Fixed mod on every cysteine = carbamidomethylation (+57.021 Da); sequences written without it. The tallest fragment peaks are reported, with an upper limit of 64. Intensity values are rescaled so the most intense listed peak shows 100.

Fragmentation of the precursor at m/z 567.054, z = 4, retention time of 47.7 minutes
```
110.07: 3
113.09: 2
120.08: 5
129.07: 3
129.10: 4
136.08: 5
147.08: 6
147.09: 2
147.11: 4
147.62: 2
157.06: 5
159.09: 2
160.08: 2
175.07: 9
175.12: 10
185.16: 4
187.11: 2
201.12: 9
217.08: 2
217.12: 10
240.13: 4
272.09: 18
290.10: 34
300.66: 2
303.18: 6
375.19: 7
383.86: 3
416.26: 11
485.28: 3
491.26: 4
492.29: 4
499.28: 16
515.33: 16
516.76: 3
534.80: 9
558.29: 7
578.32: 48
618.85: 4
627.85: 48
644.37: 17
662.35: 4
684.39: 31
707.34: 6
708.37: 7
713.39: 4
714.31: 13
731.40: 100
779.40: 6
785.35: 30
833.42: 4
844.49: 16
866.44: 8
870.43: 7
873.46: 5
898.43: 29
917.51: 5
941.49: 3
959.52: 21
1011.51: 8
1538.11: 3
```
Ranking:
1) RPTDEDAILVSAPATSRPNVR (probable)
Molecular formula: C95H161N31O33; Intensity explained: 39%; Protein: protein-serine/threonine phosphatase (TGME49_270320, A0A125YZH2); Position in protein: 186-206; Observed mass: 2264.187 Da; Stretches of unproven order: R1-D6, P13-R17, P18-V20
Assigned peaks: {"y1": 175.12, "internal APA": 240.13, "y4": 485.28, "y9^2": 499.28, "y10^2": 534.80, "y11^2": 578.32, "y12-18^2": 618.85, "y12^2": 627.85, "y13^2": 684.39, "b6": 714.31, "b7": 785.35, "a8": 870.43, "b8": 898.43, "b9": 1011.51}
Another precursor seems to contribute: SSDISEVLQR/2 at m/z 567.29, with b2 175.07, b3 290.10, y2 303.18, y3 416.26, y4 515.33, y5 644.37, y6 731.40, y7 844.49, y8 959.52

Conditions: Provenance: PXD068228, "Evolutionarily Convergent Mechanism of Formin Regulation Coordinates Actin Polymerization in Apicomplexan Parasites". The sample was taken from Toxoplasma gondii ME49. Sample details: strain: ME49; extract: in-gel tryptic digest. Digest: trypsin. The instrument used was Orbitrap Eclipse.